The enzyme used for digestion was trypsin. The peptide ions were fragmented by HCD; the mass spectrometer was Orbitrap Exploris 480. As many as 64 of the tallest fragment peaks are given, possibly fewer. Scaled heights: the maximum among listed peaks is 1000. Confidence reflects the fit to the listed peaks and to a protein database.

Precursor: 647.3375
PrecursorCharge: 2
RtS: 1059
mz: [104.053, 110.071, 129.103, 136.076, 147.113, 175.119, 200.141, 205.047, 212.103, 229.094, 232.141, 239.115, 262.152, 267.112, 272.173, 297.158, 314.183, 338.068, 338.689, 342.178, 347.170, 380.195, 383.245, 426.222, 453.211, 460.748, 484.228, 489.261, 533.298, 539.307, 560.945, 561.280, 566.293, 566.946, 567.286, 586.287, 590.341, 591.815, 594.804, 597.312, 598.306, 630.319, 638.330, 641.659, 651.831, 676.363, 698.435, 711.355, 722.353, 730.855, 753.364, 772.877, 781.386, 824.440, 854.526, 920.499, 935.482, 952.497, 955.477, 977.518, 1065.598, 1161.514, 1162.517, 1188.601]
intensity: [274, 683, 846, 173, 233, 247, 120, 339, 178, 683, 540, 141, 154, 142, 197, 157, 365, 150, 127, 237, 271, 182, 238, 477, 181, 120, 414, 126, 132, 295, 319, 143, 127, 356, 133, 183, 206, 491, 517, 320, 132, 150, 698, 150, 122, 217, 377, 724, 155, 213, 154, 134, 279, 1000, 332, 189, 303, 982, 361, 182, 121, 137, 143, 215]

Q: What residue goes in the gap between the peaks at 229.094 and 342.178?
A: The match is leucine or isoleucine (L/I): gap 113.084, residue mass 113.084.

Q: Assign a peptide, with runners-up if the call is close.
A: GGNIQLNLHDGR (99%)

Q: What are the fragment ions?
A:
ion	m/z
y1	175.12
y2	232.14
y3	347.17
y4	484.23
y5	597.31
y6	711.36
y7	824.44
y8	952.50
y9^2+	533.30
b3	229.09
b4	342.18
b5-17	453.21
b6-17	566.29
a4	314.18
p-18^2+	638.33
imm. H	110.07

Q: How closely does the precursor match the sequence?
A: The expected m/z is 647.3365, making the error +1.5 ppm.

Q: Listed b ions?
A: b3 and b4.

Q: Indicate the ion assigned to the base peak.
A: At m/z 824.440: y7, corresponding to the last 7 residues (LNLHDGR), charge 1+.